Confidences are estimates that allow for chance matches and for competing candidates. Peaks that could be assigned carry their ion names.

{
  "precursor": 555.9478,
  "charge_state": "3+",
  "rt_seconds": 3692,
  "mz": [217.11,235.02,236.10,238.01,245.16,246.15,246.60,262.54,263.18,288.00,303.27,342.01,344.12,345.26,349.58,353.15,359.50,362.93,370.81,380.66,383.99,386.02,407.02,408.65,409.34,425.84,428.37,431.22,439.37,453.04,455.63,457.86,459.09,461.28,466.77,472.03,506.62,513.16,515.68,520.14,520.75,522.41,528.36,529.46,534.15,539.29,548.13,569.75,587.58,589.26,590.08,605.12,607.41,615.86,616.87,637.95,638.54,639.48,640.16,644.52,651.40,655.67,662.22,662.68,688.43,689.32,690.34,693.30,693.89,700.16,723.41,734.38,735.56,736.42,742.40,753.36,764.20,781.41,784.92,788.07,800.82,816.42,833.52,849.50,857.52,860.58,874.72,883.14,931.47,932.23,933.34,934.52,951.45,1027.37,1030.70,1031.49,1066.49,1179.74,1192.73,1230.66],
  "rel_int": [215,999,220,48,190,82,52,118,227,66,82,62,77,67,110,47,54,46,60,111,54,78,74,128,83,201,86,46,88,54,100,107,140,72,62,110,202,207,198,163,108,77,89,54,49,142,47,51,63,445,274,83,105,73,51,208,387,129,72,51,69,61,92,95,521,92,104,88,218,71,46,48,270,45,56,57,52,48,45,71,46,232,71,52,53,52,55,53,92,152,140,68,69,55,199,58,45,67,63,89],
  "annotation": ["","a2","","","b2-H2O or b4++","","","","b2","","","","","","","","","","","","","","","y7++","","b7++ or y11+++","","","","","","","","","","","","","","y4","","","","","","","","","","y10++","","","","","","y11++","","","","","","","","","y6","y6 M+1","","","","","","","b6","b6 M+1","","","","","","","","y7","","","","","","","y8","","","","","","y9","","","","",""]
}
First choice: DFEPFVDKPALTMR
Certainty: 99%
PTMs: none
Matched intensity: 35%
Cleavages seen: 8 of 13
Stretches of unproven order: D1-F2, P9-A10, L11-R14

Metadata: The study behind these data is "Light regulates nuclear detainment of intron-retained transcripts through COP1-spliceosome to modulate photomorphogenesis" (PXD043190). Source species: Arabidopsis thaliana. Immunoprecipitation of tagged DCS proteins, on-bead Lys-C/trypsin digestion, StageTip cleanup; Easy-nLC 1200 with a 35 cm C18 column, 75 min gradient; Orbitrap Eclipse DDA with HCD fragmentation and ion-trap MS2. Experimental condition: genotype: DCS5 overexpression (YFP tag); treatment: immunoprecipitation bait DCS5 (YFP tag). Digested with trypsin. MS/MS fragmentation: HCD. Low-resolution MS/MS; allow 0.5 m/z on fragment masses.